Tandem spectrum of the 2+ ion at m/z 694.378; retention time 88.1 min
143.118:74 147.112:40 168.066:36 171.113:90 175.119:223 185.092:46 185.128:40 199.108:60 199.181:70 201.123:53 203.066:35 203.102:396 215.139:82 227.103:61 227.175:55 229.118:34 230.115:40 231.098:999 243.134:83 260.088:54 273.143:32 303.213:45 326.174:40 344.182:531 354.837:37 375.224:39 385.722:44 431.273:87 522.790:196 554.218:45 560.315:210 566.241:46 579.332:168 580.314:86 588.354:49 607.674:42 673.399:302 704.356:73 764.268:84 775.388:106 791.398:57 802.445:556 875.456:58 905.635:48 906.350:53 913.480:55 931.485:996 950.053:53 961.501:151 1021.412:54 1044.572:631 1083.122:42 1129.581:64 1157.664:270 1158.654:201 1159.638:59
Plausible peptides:
- TELLEELEQKR (confidence 99%)
Chemical formula: C59H102N16O22 | Calculated mass: 1386.7355 Da | Share of listed intensity explained: 70% | Bonds covered: 9 of 10 | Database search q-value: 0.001
Fragment annotation:
175.119	y1
303.213	y2
431.273	y3
560.315	y4
673.399	y5
802.445	y6
931.485	y7
1044.572	y8
522.790	y8^2
579.332	y9^2
231.098	b2
344.182	b3
913.480	y7-H2O
326.174	b3-H2O
203.102	a2
199.181	internal-LL-CO
215.139	internal-EL-CO
227.175	internal-LL
243.134	internal-EL

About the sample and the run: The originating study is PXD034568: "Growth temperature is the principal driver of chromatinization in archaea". Conditions of this sample: organism: Methanomassiliicoccus luminyensis; strain: DSM 25720; material: cells; extract: whole cell extract; time: 10 days growth. Proteolytic enzyme: trypsin. Recorded with HCD fragmentation (instrument: Q Exactive).